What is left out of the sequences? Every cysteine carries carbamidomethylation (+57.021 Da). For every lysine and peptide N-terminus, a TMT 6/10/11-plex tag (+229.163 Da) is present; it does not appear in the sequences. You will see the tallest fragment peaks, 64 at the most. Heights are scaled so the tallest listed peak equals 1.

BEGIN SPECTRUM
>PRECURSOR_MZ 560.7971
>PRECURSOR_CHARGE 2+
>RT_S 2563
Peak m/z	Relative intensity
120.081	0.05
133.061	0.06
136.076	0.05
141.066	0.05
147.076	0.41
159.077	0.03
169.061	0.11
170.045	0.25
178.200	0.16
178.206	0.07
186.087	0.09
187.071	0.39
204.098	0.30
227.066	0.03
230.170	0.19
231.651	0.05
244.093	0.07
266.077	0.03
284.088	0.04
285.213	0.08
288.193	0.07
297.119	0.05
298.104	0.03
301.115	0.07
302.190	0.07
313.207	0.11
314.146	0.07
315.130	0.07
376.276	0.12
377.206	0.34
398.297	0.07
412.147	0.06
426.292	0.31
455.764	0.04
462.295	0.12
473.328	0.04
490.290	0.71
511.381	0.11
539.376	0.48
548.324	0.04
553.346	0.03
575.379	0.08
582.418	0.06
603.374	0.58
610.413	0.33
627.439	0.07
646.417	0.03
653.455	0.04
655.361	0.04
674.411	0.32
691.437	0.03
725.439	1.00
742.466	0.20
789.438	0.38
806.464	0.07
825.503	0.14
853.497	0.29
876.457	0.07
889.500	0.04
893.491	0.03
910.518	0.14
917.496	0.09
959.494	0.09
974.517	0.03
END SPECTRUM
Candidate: M(+15.99)LLADQGQ, very high, 99%
Modifications: oxidation on M1 | Formula: C44[13C]4H82N11[15N]O16S | Mass error: -0.0 ppm | Bonds covered: 7 of 7
Interpreted peaks: y1+ (147.076), y2+ (204.098), b1+ (377.206), b2+ (490.290), b3+ (603.374), b4+ (674.411), b5+ (789.438), b6+ (917.496), b7+ (974.517), y2-H2O+ (186.087), y2-NH3+ (187.071), y3-H2O+ (314.146), y3-NH3+ (315.130), b2-CH4SO+ (426.292), b3-CH4SO+ (539.376), b4-CH4SO+ (610.413), b5-CH4SO+ (725.439), b6-CH4SO+ (853.497), b7-CH4SO+ (910.518), a2+ (462.295), a3+ (575.379), a4+ (646.417), a6+ (889.500), int DQG (301.115), cleaved tag (230.170)

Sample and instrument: The sample was taken from Mus musculus. For digestion, trypsin was used. The mass spectrometer used was Orbitrap Fusion Lumos, with HCD as the fragmentation method.